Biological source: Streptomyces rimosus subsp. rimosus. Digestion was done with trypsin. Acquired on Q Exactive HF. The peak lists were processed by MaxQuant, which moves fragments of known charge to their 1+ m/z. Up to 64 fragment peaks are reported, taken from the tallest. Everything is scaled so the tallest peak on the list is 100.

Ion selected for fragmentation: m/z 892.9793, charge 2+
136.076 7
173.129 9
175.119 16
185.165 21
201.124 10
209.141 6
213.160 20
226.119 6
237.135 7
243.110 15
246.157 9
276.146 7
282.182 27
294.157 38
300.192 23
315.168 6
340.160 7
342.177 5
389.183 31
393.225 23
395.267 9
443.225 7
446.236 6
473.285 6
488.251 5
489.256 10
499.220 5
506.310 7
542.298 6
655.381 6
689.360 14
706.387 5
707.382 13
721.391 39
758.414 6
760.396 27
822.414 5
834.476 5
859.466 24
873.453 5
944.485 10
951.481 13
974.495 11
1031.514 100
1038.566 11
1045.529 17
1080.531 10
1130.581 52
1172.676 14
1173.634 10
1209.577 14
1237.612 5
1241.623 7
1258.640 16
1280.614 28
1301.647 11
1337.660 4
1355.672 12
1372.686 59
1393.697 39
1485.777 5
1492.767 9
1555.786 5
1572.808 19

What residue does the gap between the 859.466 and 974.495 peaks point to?
Peak-to-peak difference 115.029; matches aspartate (D), residue mass 115.027.

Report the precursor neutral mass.
The neutral mass is 1783.944 Da, from (m/z − 1.00728) × 2.

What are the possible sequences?
VISINQVGDVASENIAR 99%

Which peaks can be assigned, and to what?
1031.514 (y10) | 1372.686 (y13) | 1130.581 (y11) | 760.396 (y7) | 282.182 (b3-H2O) | 859.466 (y8) | 300.192 (b3) | 185.165 (a2) | 213.160 (b2) | 1572.808 (y15) | 175.119 (y1) | 1258.640 (y12) | 243.110 (internal NQ) | 689.360 (y6) | 1355.672 (y13-NH3) | 974.495 (y9) | 201.124 (internal IS) | 395.267 (b4-H2O) | 173.129 (internal IS-CO) | 246.157 (y2) | 443.225 (internal SINQ) | 1241.623 (y12-NH3) | 315.168 (internal SIN) | 473.285 (y4) | 655.381 (b6) | 1555.786 (y15-NH3) | 342.177 (internal NQV) | 1485.777 (y14)